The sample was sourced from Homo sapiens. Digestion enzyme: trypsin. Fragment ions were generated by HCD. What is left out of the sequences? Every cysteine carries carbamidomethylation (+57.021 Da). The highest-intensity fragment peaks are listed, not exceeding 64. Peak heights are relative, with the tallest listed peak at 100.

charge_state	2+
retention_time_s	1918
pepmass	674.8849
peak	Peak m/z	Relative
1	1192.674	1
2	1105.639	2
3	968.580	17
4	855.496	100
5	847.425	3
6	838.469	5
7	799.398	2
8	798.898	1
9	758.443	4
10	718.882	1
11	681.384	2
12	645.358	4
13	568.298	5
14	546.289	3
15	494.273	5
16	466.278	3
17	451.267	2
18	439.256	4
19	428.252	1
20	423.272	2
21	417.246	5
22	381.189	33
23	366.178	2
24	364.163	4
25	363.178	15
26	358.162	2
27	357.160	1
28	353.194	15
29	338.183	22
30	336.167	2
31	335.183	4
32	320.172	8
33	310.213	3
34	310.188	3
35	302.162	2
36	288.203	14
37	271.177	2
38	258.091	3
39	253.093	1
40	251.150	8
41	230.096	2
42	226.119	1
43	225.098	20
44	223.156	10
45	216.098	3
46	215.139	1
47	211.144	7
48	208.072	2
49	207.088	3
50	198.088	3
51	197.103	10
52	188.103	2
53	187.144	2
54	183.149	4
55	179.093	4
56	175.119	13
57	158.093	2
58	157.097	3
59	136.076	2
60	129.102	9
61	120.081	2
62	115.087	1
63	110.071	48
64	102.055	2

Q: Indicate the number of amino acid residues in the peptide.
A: Number of residues: 11.

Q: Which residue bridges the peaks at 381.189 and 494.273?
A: Observed difference: 113.084. Matching residue: leucine or isoleucine (L/I). Residue mass: 113.084.

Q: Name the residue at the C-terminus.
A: Arginine, written R.

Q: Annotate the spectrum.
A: {"102.055": "Imm-E", "110.071": "Imm-H", "129.102": "a1", "157.097": "b1", "158.093": "y1-NH3", "175.119": "y1", "183.149": "internal-LP-CO", "197.103": "internal-SH-CO", "207.088": "internal-SH-H2O", "211.144": "internal-LP", "223.156": "internal-HL-CO", "225.098": "internal-SH", "226.119": "b2-H2O", "251.150": "internal-HL", "271.177": "y2-NH3", "288.203": "y2", "310.213": "internal-PLV", "320.172": "internal-SHL-H2O", "338.183": "internal-SHL", "353.194": "a3", "358.162": "internal-VEE", "363.178": "b3-H2O", "381.189": "b3", "417.246": "y3", "428.252": "y7++", "439.256": "internal-PLVE", "466.278": "a4", "494.273": "b4", "546.289": "y4", "568.298": "internal-PLVEE", "645.358": "y5", "681.384": "internal-PLVEEL", "758.443": "y6", "838.469": "y7-NH3", "855.496": "y7", "968.580": "y8", "1105.639": "y9", "1192.674": "y10"}

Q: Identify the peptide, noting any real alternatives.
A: [Carbamyl]-ISHLPLVEELR
Conf.: 0.99
Not ruled out: none

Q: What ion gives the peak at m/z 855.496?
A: The m/z 855.496 peak is y7, meaning the last 7 residues (PLVEELR), charge 1+.

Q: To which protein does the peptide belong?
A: DNA replication licensing factor MCM2 (MCM2, P49736), residues 285 to 295.

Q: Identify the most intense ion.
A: At m/z 855.496: y7, corresponding to the last 7 residues (PLVEELR), charge 1+.

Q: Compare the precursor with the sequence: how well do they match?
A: By calculation the m/z is 674.8828, which means an error of +3.1 ppm.